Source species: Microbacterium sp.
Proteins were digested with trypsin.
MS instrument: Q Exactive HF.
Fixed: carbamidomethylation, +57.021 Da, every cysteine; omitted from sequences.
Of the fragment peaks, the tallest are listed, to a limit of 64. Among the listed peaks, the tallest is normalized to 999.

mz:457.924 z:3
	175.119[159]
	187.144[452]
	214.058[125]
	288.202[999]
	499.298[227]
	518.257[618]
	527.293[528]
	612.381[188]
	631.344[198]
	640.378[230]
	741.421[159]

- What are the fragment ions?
  - y(1) +R, 175.12
- y(2) +L, 288.20
- y(4) +DD, 518.26
- y(5) +I, 631.34
- b(5), 527.29
- b(6) +L, 640.38
- b(7) +T, 741.42
- a(5), 499.30
- a(6), 612.38

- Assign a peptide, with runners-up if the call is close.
  RLEGALTIDDLR (almost certain, 99%)

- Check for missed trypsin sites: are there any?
  1 (after R1).

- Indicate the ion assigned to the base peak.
  The ion observed at m/z 288.202 is y(2). It represents the last 2 residues (LR), charge 1+.

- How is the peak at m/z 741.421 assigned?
  m/z 741.421 = b(7); the first 7 residues (RLEGALT), charge 1+.

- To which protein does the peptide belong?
  Alpha-hydroxy-acid oxidizing protein (NMQ05_13940, A0ACD4B3F7, Microbacterium maritypicum), residues 29 to 40; it is shared, with other genes numbering 3.